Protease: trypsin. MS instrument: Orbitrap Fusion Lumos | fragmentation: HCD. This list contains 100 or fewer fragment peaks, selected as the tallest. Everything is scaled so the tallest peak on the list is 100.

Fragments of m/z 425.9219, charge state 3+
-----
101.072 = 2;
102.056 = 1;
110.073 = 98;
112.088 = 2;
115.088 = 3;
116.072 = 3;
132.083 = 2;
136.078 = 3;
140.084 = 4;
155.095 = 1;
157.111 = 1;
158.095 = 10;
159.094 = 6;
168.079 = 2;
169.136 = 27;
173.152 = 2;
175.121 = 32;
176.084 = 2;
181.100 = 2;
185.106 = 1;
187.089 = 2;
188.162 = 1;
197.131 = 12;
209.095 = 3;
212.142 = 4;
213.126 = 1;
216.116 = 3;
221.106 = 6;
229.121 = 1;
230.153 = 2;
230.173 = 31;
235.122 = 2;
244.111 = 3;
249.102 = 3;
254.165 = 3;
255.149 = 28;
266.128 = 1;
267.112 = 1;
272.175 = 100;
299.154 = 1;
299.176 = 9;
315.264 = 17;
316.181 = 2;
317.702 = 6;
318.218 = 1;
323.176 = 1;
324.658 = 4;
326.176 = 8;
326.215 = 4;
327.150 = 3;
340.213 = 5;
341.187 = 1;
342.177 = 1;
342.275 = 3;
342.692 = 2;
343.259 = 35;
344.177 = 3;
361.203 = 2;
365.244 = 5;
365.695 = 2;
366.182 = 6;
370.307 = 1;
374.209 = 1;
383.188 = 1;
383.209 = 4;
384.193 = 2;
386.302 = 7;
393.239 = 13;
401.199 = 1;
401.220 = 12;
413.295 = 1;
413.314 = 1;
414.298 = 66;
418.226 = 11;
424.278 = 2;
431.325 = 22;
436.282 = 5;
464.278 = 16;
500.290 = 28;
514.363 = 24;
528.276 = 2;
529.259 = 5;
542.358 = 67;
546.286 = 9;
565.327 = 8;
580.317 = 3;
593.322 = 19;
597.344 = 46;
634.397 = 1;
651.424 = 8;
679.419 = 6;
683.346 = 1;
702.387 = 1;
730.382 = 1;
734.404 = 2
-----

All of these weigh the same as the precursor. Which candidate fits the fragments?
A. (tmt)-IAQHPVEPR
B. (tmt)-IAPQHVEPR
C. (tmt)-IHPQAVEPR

(tmt)-IAQHPVEPR, labeled A.

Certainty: confident, 99%
Annotation: immonium Q 101.072, immonium E 102.056, immonium H 110.073, immonium R-NH3 112.088, y(1)-H2O 157.111, y(1)-NH3 158.095, PV-CO internal 169.136, y(1) 175.121, PV internal 197.131, VE internal 229.121, tag ion 230.173, HP internal 235.122, y(2)-H2O 254.165, y(2)-NH3 255.149, QH internal 266.128, y(2) 272.175, y(5)++ 299.176, a(1) 315.264, PVE internal 326.176, b(4)++ 340.213, b(1) 343.259, y(3)-H2O 383.209, y(3)-NH3 384.193, a(2) 386.302, y(3) 401.220, b(2) 414.298, y(4) 500.290, a(3) 514.363, b(3) 542.358, y(5)-NH3 580.317, y(5) 597.344, a(4) 651.424, b(4) 679.419, y(6) 734.404
Probably co-isolated: (tmt)-YAEHQGWR [z=3] - y(2) 361.203, y(3) 418.226, b(2) 464.278, y(4) 546.286, b(3) 593.322, y(5) 683.346, b(4) 730.382